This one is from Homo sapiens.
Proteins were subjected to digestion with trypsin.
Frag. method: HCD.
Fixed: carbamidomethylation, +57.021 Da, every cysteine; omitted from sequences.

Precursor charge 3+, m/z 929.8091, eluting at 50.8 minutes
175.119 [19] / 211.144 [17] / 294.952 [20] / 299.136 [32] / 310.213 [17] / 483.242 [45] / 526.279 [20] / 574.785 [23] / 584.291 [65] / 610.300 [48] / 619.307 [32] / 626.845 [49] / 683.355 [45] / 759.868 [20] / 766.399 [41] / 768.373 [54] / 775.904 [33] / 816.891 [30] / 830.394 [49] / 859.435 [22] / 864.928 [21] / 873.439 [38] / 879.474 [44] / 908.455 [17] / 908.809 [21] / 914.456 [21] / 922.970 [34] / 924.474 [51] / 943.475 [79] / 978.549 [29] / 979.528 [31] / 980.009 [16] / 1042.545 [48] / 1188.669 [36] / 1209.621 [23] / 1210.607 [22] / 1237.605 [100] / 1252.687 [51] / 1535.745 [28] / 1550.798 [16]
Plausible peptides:
1) GSRPHSLTGWSAPSNPLVIM(ox)VTGNHR, 90%
Modified residues: oxidation on M20; Formula: C120H191N39O36S; Share of listed intensity explained: 82%; Protein's organism: Homo sapiens; Stretches of unproven order: G1-A12, P13-N15, G23-H25
Fragment assignments: 1237.605 (b12+), 943.475 (y8+), 584.291 (y5+), 768.373 (b15++), 1252.687 (y11+), 830.394 (y7+), 626.845 (y11++), 1042.545 (y9+), 610.300 (b12-H2O++), 483.242 (y4+), 683.355 (y6+), 879.474 (y8-CH4SO+), 766.399 (y7-CH4SO+), 873.439 (b17++), 922.970 (b18++), 775.904 (y14++), 299.136 (int(PSN)), 619.307 (b12++), 979.528 (b19++), 816.891 (b16++), 978.549 (y9-CH4SO+), 1535.745 (b15+), 574.785 (b11-H2O++), 914.456 (b18-NH3++), 864.928 (b17-NH3++), 759.868 (b15-NH3++), 175.119 (y1+), 211.144 (int(PL)), 310.213 (int(PLV)), 1550.798 (y14+)